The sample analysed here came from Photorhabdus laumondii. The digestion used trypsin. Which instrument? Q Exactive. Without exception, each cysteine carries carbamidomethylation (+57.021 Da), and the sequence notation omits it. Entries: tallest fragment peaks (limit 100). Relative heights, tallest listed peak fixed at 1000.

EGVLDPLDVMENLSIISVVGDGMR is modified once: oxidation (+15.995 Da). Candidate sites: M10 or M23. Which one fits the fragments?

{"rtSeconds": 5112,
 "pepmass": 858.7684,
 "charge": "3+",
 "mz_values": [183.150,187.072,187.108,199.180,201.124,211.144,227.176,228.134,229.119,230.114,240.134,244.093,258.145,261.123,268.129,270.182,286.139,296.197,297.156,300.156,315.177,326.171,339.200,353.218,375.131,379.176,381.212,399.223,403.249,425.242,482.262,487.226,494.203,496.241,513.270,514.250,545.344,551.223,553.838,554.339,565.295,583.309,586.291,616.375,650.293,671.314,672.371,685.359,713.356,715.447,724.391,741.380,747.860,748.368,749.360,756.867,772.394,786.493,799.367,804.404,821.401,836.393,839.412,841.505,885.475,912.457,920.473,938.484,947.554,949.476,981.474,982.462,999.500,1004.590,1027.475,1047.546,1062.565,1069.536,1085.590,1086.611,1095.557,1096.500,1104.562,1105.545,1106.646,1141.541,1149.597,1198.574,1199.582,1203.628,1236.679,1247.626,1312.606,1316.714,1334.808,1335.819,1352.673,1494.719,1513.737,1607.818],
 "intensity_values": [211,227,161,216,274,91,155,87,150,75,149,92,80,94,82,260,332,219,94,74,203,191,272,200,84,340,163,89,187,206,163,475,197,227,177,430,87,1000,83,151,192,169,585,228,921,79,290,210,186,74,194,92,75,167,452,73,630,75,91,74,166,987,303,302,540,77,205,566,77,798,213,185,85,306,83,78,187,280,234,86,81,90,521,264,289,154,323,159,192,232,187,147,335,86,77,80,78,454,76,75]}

EGVLDPLDVMENLSIISVVGDGM(ox)R, modified at M23. The observation of y5 at 551.223, y6 at 650.293 and y8 at 836.393 is consistent with M23 and inconsistent with M10.

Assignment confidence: firm
Fragment matches: {"y5": 551.223, "y8": 836.393, "y6": 650.293, "y9": 949.476, "y8-CH4SO": 772.394, "y6-CH4SO": 586.291, "b9": 938.484, "y9-CH4SO": 885.475, "y5-CH4SO": 487.226, "b14-H2O": 1494.719, "y7": 749.360, "b5": 514.250, "y3": 379.176, "b12": 1312.606, "b3": 286.139, "y11": 1149.597, "b8": 839.412, "int(LS)": 201.124, "int(GVL)": 270.182, "y11-CH4SO": 1085.590, "b2": 187.072, "b5-H2O": 496.241, "int(II-CO)": 199.180, "int(PL-CO)": 183.150, "y7-CH4SO": 685.359, "int(VLDP)": 425.242, "b9-H2O": 920.473, "y3-CH4SO": 315.177, "y4": 494.203, "b7": 724.391, "b11 M+1": 1199.582, "int(LDP)": 326.171, "y10": 1062.565, "b8-H2O": 821.401, "b4-H2O": 381.212, "int(SV)": 187.108, "b11": 1198.574, "int(II)": 227.176, "int(LD)": 229.119, "int(EN)": 244.093, "int(PL)": 211.144, "b4": 399.223, "int(NL)": 228.134, "y11-CH4SO M+1": 1086.611, "int(MEN)": 375.131, "b3-H2O": 268.129, "a3": 258.145}